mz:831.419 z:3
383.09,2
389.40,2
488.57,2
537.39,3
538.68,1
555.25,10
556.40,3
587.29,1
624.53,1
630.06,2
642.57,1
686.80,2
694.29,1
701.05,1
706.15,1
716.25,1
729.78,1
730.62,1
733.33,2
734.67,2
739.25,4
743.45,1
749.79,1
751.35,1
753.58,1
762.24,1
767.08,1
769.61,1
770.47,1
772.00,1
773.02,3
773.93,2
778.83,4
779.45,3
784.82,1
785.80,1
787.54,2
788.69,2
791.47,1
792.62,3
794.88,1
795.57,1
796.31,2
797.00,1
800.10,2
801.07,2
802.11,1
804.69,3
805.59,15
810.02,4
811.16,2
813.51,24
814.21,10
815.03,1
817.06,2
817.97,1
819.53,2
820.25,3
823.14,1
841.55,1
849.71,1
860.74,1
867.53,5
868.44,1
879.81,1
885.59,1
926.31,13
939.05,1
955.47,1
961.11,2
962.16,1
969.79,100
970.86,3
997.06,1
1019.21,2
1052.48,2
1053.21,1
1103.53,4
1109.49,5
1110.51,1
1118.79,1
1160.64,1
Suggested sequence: DTAPAVSPQPPAQEQDC[Propionamide]VVVITR (prob. 0.80)
Ion assignments:
1103.53	y9
813.51	y14(2+)
926.31	y16(2+)
969.79	y17(2+)
555.25	b6
739.25	b8
867.53	b9
817.06	b16(2+)
1052.48	b20(2+)
537.39	b6-H2O
556.40	b6 isotope
868.44	b9 isotope

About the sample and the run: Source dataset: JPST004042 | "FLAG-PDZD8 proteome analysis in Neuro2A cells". Sampled organism(s): Mus musculus. Experimental condition: strain: Neuro2A; material: cells; extract: anti-FLAG immunoprecipitate, SDS-PAGE separated. The protease here was trypsin. Acquired on LTQ Orbitrap. Fragment m/z values are accurate only to about 0.5.